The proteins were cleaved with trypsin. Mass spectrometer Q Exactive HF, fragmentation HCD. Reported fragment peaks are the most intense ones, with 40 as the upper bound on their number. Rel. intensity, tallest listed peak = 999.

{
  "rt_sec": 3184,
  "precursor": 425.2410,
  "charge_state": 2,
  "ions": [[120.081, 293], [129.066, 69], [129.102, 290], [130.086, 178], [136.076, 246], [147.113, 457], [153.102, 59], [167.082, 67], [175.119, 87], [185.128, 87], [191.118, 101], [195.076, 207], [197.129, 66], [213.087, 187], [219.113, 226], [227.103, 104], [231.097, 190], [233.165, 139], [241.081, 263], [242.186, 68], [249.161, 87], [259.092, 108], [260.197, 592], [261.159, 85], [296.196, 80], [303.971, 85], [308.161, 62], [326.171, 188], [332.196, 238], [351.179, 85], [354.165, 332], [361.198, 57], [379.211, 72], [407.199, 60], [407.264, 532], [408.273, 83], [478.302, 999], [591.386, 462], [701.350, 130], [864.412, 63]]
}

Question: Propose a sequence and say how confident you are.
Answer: EEIAFLK 0.99

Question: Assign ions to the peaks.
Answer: F immonium = 120.08; y1-H2O = 129.10; y1-NH3 = 130.09; y1 = 147.11; internal-IA = 185.13; internal-AF-CO = 191.12; internal-AF = 219.11; a2 = 231.10; internal-FL-CO = 233.17; b2-H2O = 241.08; y2-H2O = 242.19; b2 = 259.09; y2 = 260.20; internal-FL = 261.16; y5^2 = 296.20; internal-IAF = 332.20; b3-H2O = 354.17; y3 = 407.26; y4 = 478.30; y5 = 591.39

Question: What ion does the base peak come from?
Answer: The signal at m/z 478.302 is annotated y4: the last 4 residues (AFLK), charge 1+.

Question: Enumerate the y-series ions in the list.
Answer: y1, y2, y3, y4 and y5.